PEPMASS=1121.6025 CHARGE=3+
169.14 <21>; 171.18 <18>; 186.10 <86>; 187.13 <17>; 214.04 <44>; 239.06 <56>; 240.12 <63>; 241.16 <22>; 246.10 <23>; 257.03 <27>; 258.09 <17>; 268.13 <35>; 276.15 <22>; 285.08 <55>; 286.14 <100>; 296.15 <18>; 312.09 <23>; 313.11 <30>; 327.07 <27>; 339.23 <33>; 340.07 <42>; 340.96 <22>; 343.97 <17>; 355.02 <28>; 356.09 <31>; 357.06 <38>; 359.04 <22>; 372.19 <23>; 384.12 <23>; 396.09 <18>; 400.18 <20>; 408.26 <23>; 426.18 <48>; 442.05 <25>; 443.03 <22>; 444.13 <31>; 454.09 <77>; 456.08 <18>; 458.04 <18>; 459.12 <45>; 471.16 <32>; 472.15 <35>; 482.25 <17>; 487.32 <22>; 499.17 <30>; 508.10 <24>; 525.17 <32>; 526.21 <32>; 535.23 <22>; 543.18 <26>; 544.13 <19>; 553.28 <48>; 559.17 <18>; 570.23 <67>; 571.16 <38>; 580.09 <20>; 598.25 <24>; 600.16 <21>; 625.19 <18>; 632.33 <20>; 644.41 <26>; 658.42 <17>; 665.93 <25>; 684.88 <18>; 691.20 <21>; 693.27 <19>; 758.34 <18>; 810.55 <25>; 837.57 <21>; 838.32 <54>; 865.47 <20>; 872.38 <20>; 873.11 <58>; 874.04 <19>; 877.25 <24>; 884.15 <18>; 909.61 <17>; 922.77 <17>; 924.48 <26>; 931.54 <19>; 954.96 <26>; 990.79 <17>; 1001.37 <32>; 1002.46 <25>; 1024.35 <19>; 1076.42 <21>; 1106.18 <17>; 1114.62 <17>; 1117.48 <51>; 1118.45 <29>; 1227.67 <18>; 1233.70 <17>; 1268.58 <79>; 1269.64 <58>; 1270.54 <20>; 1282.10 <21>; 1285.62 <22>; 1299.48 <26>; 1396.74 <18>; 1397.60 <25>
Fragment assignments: y2+ = 246.10, b3+ = 286.14, b4+ = 357.06, y4+ = 459.12, b5+ = 471.16, b6+ = 570.23, y17++ = 872.38, y10+ = 1001.37, y10+ isotope = 1002.46, y13+ = 1268.58, y13+ isotope = 1269.64, y14+ = 1396.74, y26++ = 1397.60
Proposed peptide: ADVANVVGFIDDQQFGE(me)FKPAVGTTALVNVVK
Assignment confidence: unlikely
Next best: ADVANVVGFID(me)DQQFGEFKPAVGTTALVNVVK [unlikely]; ADVANVVGFIDD(me)QQFGEFKPAVGTTALVNVVK [unlikely]

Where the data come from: Organisms in this study: Vibrio cholerae O1 biovar El Tor str. N16961 and Vibrio phage ICP1_2006_E. Sample details: strain: ICP1_2006_Dha_E deltaCRISPR deltacas2-3; material: purified ICP1 virions; genotype: PLE-negative host; treatment: infection with ICP1_2006_Dha_E deltaCRISPR deltacas2-3 at MOI 2.5. The protein sample was treated with trypsin for digestion. Mass spectrometer: Orbitrap Fusion Lumos. Fragmentation method: HCD. Expect fragment mass errors of up to 0.5 m/z.